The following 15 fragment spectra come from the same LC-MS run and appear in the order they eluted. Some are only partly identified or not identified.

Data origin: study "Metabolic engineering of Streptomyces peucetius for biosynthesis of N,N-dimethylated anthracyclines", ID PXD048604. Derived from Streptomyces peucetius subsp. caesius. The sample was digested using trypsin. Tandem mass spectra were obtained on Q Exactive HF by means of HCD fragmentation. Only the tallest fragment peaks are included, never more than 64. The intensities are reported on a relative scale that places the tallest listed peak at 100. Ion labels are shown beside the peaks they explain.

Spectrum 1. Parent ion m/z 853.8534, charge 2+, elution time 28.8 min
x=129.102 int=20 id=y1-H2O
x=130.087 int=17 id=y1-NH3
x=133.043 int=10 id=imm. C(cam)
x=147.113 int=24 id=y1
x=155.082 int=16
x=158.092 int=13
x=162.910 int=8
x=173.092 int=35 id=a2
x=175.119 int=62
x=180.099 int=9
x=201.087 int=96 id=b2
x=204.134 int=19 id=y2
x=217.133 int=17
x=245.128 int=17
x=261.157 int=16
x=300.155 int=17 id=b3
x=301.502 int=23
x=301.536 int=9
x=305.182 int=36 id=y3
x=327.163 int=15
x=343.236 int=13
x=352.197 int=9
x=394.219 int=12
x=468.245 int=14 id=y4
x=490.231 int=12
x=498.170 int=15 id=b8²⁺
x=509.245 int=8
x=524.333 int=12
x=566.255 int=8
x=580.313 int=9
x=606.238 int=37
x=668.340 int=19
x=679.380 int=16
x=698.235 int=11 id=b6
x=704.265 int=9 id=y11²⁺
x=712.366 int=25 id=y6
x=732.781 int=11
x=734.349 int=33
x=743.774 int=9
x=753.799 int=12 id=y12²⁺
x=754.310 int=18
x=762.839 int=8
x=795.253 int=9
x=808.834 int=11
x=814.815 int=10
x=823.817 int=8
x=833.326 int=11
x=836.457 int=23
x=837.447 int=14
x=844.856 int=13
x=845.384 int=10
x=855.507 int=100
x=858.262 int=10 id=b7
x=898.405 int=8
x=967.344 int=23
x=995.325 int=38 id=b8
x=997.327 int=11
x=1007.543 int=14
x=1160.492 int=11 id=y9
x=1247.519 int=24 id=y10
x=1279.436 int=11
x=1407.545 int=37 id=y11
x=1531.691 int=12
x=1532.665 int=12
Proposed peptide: AEVC[+57.0215]SEC[+57.0215]HPFYTGK with a sodium ion in place of a proton (+21.982 Da); the site is not settled, highly likely

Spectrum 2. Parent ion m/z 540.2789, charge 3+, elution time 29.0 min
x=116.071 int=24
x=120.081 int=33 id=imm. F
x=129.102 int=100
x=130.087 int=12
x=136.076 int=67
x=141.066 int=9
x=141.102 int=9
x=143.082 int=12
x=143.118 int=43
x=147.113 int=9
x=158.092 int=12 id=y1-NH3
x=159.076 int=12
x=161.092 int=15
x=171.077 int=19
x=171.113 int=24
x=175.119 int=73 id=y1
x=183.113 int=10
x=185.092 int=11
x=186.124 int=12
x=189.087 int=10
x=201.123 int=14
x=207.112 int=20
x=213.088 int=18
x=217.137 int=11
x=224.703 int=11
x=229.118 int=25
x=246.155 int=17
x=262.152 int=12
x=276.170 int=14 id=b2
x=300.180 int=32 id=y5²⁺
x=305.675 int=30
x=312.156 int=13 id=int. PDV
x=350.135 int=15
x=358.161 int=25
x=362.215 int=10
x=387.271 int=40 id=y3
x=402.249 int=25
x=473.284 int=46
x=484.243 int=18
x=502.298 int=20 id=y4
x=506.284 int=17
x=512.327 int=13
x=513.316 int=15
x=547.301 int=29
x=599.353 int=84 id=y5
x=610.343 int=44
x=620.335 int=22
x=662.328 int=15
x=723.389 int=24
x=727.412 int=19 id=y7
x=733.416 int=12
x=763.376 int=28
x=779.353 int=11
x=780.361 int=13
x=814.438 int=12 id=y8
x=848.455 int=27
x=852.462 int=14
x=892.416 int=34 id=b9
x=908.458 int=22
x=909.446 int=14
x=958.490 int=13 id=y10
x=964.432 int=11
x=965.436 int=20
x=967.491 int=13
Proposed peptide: FKN[+0.9840]AAQSGSGAPDVIR, more likely than not; alternatively FKNAAQ[+0.9840]SGSGAPDVIR, less likely
The site of the modification is ambiguous.

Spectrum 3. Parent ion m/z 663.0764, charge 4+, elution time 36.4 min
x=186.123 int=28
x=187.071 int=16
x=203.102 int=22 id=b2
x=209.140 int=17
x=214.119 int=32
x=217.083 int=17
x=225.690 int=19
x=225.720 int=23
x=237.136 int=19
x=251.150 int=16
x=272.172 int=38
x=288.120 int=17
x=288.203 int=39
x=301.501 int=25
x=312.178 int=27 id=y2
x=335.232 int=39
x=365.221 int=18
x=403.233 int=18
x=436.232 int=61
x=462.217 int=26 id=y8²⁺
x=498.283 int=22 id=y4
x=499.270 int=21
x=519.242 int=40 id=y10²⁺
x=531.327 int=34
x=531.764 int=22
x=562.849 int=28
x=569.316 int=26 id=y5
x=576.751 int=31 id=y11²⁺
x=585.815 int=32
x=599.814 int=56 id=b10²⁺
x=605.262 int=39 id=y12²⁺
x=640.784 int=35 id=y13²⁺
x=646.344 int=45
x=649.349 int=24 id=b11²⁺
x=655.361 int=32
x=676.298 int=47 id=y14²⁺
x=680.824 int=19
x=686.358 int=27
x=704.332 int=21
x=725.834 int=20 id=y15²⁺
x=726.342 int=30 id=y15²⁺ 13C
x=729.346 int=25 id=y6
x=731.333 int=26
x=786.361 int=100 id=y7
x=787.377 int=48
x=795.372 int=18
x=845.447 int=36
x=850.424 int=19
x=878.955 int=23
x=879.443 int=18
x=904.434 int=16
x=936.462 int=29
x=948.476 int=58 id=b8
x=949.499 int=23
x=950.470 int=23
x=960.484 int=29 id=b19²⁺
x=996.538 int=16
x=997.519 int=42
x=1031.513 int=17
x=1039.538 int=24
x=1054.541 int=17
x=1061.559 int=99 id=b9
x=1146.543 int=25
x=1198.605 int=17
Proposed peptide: TTFVDRVELHVAAGN[+0.9840]GGHGC[+57.0215]ASVHR as its M+1 isotope, highly likely

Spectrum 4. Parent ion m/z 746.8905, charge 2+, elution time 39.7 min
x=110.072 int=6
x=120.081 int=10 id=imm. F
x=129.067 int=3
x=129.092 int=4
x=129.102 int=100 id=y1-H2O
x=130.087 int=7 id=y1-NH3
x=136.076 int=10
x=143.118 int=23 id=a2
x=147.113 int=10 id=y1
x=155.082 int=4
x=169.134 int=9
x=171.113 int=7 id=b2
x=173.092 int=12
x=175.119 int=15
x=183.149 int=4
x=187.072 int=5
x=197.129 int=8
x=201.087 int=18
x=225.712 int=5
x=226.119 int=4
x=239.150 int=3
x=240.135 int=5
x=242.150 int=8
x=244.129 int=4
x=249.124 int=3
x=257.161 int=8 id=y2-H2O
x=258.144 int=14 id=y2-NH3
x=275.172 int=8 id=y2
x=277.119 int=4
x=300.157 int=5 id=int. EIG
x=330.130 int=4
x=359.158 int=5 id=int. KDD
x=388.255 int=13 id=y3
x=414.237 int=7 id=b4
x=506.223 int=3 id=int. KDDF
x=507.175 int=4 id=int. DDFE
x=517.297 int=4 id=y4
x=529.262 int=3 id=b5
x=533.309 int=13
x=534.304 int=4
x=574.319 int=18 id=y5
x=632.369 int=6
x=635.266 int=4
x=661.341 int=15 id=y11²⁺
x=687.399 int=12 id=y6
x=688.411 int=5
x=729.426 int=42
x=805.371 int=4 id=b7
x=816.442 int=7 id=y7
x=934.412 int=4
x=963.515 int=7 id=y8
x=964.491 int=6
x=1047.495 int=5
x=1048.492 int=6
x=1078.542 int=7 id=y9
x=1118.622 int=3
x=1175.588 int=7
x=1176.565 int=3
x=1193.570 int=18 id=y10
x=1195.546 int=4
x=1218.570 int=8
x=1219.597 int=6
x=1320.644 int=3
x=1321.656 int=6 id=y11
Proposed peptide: AVKDDFEIGELQK as its M+1 isotope, almost certain

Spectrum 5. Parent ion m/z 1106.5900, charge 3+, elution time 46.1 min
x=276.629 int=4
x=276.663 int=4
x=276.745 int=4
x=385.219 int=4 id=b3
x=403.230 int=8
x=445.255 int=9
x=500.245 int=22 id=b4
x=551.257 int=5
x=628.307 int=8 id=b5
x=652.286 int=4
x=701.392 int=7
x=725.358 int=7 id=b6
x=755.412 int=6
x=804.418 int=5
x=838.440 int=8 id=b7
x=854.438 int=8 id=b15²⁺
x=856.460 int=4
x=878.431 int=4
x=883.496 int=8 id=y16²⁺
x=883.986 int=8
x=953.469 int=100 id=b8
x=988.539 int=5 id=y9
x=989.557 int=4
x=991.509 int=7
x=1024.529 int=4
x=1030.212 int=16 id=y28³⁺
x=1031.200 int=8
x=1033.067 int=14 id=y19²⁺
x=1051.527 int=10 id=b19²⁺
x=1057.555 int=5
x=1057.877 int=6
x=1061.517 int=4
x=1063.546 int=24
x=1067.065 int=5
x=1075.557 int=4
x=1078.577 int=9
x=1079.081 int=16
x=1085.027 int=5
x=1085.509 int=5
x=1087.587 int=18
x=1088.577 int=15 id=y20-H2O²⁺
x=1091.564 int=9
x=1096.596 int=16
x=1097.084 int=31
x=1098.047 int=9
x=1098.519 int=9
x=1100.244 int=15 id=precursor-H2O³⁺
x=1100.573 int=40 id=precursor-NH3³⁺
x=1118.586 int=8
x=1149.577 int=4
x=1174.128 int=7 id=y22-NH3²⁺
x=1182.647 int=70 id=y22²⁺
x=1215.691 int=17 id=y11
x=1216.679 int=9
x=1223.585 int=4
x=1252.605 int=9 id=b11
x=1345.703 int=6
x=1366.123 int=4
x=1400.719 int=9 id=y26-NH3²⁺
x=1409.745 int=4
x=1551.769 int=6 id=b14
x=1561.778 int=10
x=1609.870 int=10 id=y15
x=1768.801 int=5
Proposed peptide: IDRDQPLN[+0.9840]GLELGERPAPEARPGWTTVTVK as its M+1 isotope, highly likely

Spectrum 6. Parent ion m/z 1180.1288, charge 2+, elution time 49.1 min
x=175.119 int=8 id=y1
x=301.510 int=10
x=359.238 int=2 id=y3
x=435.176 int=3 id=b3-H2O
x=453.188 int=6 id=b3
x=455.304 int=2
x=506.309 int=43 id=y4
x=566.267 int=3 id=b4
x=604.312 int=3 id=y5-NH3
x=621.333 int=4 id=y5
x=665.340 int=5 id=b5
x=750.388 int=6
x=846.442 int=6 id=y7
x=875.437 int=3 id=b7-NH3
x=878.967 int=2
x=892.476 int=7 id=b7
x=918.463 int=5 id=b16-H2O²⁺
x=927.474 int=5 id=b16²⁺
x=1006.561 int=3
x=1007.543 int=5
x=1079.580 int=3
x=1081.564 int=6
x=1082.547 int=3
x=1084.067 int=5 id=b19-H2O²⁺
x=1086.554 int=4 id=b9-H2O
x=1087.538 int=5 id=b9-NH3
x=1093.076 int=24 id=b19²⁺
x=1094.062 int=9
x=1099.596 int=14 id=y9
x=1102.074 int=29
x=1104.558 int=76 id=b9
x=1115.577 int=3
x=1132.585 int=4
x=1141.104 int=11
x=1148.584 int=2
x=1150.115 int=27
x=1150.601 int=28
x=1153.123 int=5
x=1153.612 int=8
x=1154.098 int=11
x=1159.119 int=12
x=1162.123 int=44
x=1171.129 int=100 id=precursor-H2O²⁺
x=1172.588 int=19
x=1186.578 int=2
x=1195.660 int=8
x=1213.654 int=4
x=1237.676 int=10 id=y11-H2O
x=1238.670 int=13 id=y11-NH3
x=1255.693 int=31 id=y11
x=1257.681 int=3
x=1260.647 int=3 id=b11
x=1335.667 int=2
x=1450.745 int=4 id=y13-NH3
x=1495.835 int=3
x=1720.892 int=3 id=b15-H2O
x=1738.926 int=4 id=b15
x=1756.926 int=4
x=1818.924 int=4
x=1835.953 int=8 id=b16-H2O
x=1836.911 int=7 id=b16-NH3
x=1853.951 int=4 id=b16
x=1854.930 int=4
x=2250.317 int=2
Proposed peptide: EWHLVARPN[+0.9840]GVPRPQDFALR, almost certain

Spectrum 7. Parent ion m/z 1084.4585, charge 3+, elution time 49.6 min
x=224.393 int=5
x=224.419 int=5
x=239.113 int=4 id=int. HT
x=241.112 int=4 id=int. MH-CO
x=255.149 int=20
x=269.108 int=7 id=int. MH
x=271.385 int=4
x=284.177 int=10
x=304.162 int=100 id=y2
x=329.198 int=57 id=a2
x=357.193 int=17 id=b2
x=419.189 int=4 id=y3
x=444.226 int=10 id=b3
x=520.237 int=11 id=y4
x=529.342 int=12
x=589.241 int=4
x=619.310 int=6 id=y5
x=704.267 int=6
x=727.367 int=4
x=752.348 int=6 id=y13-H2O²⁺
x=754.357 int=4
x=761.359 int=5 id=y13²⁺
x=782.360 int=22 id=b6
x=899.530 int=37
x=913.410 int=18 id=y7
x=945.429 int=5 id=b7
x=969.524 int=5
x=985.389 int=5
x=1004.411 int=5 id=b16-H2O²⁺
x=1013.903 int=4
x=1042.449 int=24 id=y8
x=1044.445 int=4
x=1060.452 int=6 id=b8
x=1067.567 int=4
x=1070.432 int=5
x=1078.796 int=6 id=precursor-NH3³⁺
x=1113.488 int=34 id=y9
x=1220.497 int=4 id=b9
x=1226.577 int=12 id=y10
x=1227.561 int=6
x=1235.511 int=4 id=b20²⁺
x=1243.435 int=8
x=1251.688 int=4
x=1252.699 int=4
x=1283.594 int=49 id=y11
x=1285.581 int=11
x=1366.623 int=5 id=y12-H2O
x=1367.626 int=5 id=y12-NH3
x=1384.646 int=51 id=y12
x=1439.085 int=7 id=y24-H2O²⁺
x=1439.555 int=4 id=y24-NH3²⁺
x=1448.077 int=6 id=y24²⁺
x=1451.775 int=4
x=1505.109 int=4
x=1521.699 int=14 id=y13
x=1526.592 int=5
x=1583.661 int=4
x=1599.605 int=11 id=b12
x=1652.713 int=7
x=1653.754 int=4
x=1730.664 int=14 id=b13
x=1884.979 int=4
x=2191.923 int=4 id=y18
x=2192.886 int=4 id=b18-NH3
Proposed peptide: [+57.0215]-WISSNHYDC[+57.0215]SYEMHTGLAEMYVTDER, more likely than not

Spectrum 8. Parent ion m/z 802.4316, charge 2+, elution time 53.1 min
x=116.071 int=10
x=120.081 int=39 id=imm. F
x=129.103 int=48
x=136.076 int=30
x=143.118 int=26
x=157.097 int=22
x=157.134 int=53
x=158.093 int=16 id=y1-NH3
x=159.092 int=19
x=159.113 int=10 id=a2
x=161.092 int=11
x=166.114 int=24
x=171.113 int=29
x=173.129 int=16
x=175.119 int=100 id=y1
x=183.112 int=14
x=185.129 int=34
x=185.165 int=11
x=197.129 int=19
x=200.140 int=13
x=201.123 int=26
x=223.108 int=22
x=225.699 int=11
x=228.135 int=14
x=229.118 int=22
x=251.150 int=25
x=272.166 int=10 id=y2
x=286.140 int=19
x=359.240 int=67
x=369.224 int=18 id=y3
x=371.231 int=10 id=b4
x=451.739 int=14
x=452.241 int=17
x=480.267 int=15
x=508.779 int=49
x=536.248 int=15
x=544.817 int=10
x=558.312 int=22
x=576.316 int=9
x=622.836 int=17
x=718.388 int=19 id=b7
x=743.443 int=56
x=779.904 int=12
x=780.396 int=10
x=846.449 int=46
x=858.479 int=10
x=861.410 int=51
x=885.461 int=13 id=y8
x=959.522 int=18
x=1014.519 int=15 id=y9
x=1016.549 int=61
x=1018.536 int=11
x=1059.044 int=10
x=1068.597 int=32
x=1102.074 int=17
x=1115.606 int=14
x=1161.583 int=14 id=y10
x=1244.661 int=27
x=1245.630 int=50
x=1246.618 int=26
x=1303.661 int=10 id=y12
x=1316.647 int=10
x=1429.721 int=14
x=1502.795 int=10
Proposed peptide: SVLAAFETSSLQPPR as its M+1 isotope, highly likely

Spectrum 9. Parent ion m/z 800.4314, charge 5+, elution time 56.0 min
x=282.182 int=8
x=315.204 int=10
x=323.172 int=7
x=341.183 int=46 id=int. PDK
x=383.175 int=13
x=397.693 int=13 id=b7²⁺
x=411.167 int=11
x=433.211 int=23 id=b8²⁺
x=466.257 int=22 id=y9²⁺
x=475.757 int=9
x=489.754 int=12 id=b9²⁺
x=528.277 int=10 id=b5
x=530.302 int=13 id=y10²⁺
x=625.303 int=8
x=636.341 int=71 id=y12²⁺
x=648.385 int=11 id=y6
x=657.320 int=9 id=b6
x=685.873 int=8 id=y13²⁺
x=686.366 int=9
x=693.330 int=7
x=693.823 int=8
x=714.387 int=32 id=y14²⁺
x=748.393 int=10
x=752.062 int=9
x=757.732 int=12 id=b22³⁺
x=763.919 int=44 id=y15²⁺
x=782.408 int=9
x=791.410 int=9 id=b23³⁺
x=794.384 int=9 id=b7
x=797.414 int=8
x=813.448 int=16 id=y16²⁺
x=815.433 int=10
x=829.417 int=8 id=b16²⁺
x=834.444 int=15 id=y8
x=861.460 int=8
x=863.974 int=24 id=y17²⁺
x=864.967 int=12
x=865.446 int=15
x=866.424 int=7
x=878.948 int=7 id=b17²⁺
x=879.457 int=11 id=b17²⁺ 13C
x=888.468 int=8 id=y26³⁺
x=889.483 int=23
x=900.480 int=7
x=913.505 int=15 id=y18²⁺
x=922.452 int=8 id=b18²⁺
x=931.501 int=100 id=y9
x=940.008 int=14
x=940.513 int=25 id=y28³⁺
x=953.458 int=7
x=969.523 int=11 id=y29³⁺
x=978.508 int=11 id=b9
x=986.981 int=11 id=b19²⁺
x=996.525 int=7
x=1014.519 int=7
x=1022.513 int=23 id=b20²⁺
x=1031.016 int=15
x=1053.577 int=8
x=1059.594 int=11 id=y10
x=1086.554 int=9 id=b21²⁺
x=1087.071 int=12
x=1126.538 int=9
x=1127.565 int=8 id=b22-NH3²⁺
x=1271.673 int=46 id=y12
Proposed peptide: GDQKVEHAIISGVAHDVSEAKVTVVGVPDKPGEAAAIFR as its M+1 isotope, almost certain

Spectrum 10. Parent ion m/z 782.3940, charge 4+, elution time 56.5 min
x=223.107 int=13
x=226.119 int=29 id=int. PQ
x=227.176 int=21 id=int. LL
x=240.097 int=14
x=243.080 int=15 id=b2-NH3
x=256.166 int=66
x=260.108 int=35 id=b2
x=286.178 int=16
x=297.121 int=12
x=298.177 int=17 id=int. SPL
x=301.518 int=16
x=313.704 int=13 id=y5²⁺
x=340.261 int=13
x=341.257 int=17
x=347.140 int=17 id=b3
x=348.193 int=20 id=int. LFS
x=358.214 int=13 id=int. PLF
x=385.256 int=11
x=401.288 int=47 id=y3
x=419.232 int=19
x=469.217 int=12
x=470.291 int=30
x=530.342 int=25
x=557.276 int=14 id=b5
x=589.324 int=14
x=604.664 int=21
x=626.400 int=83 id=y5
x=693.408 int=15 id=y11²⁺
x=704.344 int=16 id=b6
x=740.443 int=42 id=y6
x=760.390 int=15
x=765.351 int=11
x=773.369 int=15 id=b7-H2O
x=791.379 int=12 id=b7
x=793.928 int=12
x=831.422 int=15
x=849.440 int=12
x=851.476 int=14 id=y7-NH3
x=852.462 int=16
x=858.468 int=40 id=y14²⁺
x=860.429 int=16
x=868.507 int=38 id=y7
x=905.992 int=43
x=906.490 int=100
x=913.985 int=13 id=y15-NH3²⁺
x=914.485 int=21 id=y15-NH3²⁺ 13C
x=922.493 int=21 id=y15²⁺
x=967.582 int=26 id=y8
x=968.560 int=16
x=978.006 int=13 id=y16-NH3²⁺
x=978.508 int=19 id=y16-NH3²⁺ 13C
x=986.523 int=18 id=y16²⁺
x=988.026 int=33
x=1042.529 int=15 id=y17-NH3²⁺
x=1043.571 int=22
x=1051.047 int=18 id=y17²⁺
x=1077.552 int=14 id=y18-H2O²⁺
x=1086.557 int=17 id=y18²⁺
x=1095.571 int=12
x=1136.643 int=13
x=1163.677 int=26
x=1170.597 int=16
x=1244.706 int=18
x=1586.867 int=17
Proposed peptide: MQSPLFSYAEQQSQDRYVVQNPQLLR as its M+1 isotope, almost certain

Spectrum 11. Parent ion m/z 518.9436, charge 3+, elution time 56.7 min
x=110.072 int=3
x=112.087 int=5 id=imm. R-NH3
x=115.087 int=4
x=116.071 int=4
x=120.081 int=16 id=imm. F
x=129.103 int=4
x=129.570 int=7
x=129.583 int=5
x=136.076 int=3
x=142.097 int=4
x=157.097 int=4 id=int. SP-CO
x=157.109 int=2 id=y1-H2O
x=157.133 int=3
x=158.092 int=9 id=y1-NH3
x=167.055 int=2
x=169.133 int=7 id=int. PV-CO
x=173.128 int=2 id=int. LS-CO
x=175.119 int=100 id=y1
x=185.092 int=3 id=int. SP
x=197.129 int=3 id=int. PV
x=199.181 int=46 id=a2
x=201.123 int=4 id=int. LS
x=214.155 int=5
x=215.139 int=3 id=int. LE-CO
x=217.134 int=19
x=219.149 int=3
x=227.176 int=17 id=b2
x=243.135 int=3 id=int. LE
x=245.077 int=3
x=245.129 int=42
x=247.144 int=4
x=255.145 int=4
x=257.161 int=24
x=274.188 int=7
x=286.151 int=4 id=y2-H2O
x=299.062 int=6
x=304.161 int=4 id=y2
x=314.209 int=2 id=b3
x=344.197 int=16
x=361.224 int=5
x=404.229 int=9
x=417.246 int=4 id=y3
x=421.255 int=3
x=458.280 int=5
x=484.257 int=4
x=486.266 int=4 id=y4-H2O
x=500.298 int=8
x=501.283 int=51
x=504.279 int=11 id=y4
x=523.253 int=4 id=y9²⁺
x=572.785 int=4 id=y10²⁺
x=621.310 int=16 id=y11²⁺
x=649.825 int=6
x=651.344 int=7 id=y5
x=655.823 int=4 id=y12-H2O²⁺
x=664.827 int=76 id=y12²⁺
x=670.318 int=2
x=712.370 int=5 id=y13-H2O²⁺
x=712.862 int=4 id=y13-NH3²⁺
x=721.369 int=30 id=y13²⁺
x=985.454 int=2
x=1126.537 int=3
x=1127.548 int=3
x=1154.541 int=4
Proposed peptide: ILSPVEATAFSLER with a sodium ion in place of a proton (+21.982 Da) (unlocalised), highly likely

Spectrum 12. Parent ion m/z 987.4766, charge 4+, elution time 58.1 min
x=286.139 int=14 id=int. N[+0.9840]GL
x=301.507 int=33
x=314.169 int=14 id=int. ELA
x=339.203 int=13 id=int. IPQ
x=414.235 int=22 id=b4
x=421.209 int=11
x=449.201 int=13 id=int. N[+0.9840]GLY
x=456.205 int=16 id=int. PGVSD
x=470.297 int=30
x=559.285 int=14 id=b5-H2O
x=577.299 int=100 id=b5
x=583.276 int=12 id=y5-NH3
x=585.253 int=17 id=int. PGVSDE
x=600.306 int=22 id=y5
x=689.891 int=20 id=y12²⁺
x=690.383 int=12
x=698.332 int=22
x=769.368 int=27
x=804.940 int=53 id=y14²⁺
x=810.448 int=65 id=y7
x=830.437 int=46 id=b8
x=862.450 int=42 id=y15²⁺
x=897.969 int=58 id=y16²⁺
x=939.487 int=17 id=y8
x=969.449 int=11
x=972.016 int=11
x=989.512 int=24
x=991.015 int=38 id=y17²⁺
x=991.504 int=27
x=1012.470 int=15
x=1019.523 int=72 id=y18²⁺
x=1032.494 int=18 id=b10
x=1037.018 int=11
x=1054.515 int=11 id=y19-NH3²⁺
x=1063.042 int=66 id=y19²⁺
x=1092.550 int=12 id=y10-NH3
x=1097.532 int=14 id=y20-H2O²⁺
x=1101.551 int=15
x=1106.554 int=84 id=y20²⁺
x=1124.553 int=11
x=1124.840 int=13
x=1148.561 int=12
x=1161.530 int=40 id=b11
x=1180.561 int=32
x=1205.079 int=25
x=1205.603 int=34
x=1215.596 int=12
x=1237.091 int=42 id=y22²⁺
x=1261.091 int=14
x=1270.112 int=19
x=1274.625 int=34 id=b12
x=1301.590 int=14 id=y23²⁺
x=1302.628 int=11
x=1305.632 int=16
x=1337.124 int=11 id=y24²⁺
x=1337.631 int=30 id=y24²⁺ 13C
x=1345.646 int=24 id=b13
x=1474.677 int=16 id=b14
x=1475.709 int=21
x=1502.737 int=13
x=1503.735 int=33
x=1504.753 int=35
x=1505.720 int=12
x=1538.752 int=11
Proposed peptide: KN[+0.9840]GLYPGVSDELAENM[+15.9949]SSGWADTELRGLEPIPQAER, highly likely

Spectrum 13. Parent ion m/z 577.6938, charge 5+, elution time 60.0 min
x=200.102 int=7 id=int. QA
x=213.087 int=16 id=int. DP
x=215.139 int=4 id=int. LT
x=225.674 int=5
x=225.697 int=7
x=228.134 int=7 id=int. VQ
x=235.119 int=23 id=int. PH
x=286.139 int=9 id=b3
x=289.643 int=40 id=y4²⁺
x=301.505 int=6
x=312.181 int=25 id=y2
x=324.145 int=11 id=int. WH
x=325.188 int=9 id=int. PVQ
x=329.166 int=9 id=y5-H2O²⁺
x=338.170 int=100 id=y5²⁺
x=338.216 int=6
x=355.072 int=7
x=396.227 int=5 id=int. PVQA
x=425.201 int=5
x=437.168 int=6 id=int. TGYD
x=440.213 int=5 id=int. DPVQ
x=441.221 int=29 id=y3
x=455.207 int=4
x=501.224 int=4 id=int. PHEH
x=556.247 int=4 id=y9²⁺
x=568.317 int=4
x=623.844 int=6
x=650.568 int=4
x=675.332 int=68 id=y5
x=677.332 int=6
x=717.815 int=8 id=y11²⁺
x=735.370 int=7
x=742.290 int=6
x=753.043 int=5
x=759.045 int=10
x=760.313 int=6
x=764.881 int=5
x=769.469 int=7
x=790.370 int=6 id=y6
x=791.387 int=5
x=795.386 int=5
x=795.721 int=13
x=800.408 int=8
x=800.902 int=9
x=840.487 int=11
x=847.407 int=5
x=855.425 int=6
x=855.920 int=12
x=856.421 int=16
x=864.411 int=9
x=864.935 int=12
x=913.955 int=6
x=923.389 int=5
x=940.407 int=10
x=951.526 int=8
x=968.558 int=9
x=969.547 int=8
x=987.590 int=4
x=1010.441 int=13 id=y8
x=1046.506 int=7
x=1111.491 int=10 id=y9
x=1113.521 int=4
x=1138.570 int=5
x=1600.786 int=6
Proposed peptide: GLDPVQALTLLRGDWHTGYDPHEHR as its M+1 isotope, highly likely

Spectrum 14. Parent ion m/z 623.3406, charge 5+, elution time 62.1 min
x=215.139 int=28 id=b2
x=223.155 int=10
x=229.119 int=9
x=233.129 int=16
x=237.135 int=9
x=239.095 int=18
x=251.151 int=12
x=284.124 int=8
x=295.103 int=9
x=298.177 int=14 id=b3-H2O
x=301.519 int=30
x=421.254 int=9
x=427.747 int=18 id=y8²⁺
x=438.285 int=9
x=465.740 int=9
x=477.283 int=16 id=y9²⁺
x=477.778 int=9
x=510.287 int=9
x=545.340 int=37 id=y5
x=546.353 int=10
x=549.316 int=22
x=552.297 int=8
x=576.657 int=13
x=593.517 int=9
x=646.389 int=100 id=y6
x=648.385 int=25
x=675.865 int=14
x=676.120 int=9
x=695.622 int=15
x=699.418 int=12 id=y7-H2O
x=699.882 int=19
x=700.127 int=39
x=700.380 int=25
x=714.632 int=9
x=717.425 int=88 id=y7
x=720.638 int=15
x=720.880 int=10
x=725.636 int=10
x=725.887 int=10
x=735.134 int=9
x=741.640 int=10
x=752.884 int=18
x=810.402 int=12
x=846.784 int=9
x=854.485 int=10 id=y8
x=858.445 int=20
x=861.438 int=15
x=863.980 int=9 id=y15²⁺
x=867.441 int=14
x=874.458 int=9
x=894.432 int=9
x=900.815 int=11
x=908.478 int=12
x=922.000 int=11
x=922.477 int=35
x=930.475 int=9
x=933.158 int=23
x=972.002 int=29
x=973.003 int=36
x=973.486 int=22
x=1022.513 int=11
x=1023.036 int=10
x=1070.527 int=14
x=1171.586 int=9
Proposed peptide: LTTPYIDRNPVDLFRLDEVHATGSLLR as its M+1 isotope, highly likely

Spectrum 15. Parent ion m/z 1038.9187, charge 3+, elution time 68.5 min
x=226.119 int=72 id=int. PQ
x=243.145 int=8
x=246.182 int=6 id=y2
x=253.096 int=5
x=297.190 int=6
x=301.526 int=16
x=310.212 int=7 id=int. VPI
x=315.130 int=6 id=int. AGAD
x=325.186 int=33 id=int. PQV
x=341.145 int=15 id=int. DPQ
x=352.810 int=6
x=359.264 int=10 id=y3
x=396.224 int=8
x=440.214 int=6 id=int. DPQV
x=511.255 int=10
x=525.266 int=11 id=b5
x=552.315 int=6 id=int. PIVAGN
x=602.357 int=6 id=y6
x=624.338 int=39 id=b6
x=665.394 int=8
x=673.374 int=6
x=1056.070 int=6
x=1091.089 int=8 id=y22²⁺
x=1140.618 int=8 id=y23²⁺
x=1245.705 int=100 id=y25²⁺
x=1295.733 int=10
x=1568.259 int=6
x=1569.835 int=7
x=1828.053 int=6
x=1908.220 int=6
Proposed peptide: ALDPQVPIVAGNIVAAEGVRDLIEAGADIVK as its M+1 isotope, about even